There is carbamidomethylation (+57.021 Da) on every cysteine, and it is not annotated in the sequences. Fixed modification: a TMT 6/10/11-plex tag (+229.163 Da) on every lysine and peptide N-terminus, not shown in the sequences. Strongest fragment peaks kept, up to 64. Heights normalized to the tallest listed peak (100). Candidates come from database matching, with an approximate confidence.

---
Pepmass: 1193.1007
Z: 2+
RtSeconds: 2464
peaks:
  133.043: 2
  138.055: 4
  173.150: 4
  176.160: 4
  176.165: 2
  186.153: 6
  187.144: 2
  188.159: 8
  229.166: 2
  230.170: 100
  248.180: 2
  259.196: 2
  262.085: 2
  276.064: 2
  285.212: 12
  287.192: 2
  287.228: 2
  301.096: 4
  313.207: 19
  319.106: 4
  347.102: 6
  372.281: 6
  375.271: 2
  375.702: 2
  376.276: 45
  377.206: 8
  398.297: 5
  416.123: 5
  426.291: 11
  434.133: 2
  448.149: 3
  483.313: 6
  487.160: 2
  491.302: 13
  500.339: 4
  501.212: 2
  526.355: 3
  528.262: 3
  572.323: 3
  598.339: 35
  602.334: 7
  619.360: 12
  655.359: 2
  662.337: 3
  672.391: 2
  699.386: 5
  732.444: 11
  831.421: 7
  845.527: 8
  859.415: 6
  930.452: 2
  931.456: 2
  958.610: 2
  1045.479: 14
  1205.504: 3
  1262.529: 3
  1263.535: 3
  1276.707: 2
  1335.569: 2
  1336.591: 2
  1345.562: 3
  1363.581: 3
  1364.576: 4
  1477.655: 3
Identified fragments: 376.276 -> y1; 491.302 -> y2; 619.360 -> y3; 732.444 -> y4; 845.527 -> y5; 958.610 -> y6; 1276.707 -> y9; 377.206 -> b1; 662.337 -> b4; 602.334 -> y3-NH3; 426.291 -> b2-CH4SO; 483.313 -> b3-CH4SO; 598.339 -> b4-CH4SO; 699.386 -> b5-CH4SO; 859.415 -> b6-CH4SO; 930.452 -> b7-CH4SO; 1045.479 -> b8-CH4SO; 1205.504 -> b9-CH4SO; 1262.529 -> b10-CH4SO; 1363.581 -> b11-CH4SO; 301.096 -> internal CGT-H2O; 319.106 -> internal CGT; 347.102 -> internal CAD; 434.133 -> internal GDTC; 448.149 -> internal DTCA; 133.043 -> C(cam) immonium; 230.170 -> tag ion; 931.456 -> b7-CH4SO isotope; 1263.535 -> b10-CH4SO isotope; 1364.576 -> b11-CH4SO isotope
Match: M[Oxidation]LGDTCADCGTILLQDK, 99%
Modifications: oxidation on M1
Chemical formula: C93[13C]8H171N23[15N]2O34S3
Theoretical neutral mass: 2384.1791 Da
Precursor error: +3.2 ppm
Backbone bonds with an ion: 9 of 16
Neutral mass: 2384.187 Da
Order not fixed by the main ion series: L2-D4, T5-D8, C9-T11

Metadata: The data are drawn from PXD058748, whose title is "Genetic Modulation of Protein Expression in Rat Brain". The sample material stems from Rattus norvegicus. Conditions of this sample: material: whole brain. enzyme=trypsin. Mass spectrometer: Orbitrap Fusion. Fragmentation method: HCD.